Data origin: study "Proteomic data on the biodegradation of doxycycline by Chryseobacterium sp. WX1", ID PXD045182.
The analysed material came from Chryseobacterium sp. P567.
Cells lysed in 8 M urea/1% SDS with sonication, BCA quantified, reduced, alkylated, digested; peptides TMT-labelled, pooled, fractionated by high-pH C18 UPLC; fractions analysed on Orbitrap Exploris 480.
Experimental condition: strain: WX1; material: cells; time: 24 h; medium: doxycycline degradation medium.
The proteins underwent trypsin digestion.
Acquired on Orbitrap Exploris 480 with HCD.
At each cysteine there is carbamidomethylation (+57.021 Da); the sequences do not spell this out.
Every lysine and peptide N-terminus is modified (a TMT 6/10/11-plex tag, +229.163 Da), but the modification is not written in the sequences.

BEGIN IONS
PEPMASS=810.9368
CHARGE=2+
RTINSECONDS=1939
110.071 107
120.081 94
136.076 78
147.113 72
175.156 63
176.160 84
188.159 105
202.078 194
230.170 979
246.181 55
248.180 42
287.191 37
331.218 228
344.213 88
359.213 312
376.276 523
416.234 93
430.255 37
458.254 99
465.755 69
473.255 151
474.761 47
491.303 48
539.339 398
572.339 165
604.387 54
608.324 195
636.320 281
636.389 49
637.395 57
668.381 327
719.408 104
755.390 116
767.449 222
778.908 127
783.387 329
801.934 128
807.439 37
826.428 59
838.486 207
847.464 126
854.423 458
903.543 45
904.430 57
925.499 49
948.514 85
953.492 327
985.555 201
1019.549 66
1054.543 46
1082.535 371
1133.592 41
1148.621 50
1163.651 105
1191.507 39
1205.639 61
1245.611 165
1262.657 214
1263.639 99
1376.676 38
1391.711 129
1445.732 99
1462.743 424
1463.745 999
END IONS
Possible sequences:
1) EGGYFAVEYK - 99%
Modifications: only the fixed ones; Molecular formula: C71[13C]8H115N13[15N]2O21; Error: -0.7 ppm; Backbone bonds with an ion: 9 of 9; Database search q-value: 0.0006; From protein: WG repeat-containing protein (EU348_17940, A0A411DRH0); Position in protein: 181-190; Observed mass: 1619.859 Da; Order not fixed by the main ion series: none
Peak assignments:
  376.28 y1 +K
  539.34 y2 +Y
  668.38 y3 +E
  767.45 y4 +V
  838.49 y5 +A
  985.56 y6 +F
  1148.62 y7 +Y
  1205.64 y8 +G
  1262.66 y9 +G
  359.21 b1 +E
  416.23 b2 +G
  473.26 b3 +G
  636.32 b4 +Y
  783.39 b5 +F
  854.42 b6 +A
  953.49 b7 +V
  1082.54 b8 +E
  331.22 a1
  608.32 a4
  755.39 a5
  826.43 a6
  925.50 a7
  1054.54 a8
  801.93 p-H2O^2+
  120.08 immonium F
  136.08 immonium Y
  230.17 whole tag